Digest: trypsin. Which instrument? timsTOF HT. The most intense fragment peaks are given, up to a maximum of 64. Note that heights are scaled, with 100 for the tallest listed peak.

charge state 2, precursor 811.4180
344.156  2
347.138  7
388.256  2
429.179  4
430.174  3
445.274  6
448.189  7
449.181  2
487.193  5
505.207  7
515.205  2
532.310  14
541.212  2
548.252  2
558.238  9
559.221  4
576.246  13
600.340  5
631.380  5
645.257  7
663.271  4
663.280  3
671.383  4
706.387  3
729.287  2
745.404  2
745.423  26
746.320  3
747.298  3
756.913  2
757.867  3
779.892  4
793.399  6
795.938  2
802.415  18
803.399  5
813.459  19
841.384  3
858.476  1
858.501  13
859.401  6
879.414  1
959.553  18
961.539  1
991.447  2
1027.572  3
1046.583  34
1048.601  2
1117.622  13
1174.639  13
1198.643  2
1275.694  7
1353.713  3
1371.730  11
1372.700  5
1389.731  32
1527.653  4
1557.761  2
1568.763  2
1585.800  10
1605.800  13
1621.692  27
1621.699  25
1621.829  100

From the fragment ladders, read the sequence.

The precursor sits at m/z 811.4180 with charge 2+, so the neutral mass is 1620.821 Da.

y fragments, read from the C-terminus, starting with one water and one proton (19.018):
y 388.256: +369.238 = an unresolved gap
y 445.274: +57.018 = G
y 532.310: +87.036 = S
y 631.380: +99.070 = V
y 745.423: +114.043 = N
y 858.501: +113.078 = L/I
y 959.553: +101.052 = T
y 1046.583: +87.030 = S
y 1117.622: +71.039 = A
y 1174.639: +57.017 = G
y 1275.694: +101.055 = T
y 1389.731: +114.037 = N
Taking the last y ion from MH+ leaves 232.10 = a gap that may be M + T (this step gives no order)

b ladder (N-terminus first), start = proton (1.007):
b 347.138: +346.131 = an unresolved gap
b 448.189: +101.051 = T
b 505.207: +57.018 = G
b 576.246: +71.039 = A
b 663.280: +87.034 = S
b 991.447: +328.167 = an unresolved gap

Result: <gap 232.10>NTGASTLNVSG<gap 369.238>, incomplete where a mass is shown. Mass does not tell L from I, so L stands for either.

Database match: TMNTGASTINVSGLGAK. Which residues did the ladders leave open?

TM weighs 232.088, for the gap of 232.10.
LGAK weighs 369.238, for the gap of 369.238.
Whole peptide: calculated 1620.814 Da, measured 1620.821.

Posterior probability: 0.99
Matched peaks: parent at 1621.829 | y11 at 1046.583 | y15 at 1389.731 | y8 at 745.423 | y10 at 959.553 | parent-H2O²⁺ at 802.415 | y6 at 532.310 | y9 at 858.501 | y13 at 1174.639 | y12 at 1117.622 | b6 at 576.246 | y15-H2O at 1371.730 | b6-H2O at 558.238 | y14 at 1275.694 | b7-H2O at 645.257 | b5 at 505.207 | b3 at 347.138 | b4 at 448.189 | b9-H2O at 859.401 | y5 at 445.274 | b5-H2O at 487.193 | y7 at 631.380 | y15-NH3 at 1372.700 | b6-NH3 at 559.221 | b8-H2O at 746.320 | b7 at 663.280 | b8-NH3 at 747.298 | b4-H2O at 430.174 | y4 at 388.256 | int NTGA at 344.156 | b10 at 991.447 | a6 at 548.252